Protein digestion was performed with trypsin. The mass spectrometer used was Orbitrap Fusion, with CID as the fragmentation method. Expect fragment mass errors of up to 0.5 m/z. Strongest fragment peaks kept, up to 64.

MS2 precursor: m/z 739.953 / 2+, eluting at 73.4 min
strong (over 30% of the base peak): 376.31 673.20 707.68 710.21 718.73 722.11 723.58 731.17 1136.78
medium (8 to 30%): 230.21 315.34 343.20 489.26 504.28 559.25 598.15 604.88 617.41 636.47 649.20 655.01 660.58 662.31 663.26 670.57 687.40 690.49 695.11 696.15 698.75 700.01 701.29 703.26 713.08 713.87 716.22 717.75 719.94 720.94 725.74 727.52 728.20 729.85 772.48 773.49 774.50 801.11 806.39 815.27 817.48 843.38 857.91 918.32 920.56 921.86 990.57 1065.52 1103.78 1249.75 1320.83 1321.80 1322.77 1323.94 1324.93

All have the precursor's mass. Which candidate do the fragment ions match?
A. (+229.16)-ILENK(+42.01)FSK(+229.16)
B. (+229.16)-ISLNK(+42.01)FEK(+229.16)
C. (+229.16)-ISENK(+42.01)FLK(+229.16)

Best fit: C
Matched b and y ions by option: 4 for A, 4 for B and 12 for C.

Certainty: 99%
Fragment assignments:
a(1) 315.34
b(1) 343.20
y(1) 376.31
y(2) 489.26
b(3) 559.25
y(3) 636.47
b(4) 673.20
prec-H2O++ 731.17
y(4) 806.39
b(5) 843.38
y(5) 920.56
b(6) 990.57
b(7) 1103.78
y(7) 1136.78